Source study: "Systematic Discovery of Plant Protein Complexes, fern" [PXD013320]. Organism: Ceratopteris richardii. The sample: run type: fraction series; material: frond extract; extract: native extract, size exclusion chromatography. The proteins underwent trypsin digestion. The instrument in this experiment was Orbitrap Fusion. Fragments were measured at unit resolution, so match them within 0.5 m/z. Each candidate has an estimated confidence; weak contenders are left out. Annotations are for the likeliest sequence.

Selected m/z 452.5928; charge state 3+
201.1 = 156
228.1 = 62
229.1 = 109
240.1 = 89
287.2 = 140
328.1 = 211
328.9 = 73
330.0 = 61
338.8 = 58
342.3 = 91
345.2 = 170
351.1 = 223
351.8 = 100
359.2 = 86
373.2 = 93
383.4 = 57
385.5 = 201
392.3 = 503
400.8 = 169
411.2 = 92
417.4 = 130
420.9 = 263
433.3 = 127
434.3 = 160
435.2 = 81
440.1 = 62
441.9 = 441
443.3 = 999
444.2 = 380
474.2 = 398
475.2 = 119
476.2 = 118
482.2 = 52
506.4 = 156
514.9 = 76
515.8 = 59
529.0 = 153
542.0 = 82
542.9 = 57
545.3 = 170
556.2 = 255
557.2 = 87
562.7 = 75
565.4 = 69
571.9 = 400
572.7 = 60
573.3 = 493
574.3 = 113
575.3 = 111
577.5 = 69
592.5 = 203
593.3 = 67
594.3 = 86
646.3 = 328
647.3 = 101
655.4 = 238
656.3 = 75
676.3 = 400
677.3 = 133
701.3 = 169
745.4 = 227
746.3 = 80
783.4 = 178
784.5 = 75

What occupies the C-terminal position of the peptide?
Arginine, symbol R.

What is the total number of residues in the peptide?
Its length is 12 residues.

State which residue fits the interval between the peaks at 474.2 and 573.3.
Difference 99.1, in line with valine (V) (residue mass 99.1).

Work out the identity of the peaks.
345.2,y3
474.2,y4
573.3,y5
287.2,y5++
701.3,y6
351.1,y6++
400.8,y7++
514.9,y9++
229.1,b4++
556.2,b5
655.4,b6
783.4,b7
392.3,b7++
441.9,b8++
542.0,b10++
440.1,b4-NH3
328.1,b3 or b6++
475.2,y4 iso1
557.2,b5 iso1
574.3,y5 iso1
656.3,b6 iso1
784.5,b7 iso1

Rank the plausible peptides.
KAQEVVQVEAVR (0.99)

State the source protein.
Nucleoid-associated protein (KP509_35G009300, A0A8T2QEH2), residues 89 to 100.

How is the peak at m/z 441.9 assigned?
m/z 441.9: b8++, the first 8 residues (KAQEVVQV), charge 2+.

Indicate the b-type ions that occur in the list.
b4, b5, b6, b7, b8 and b10.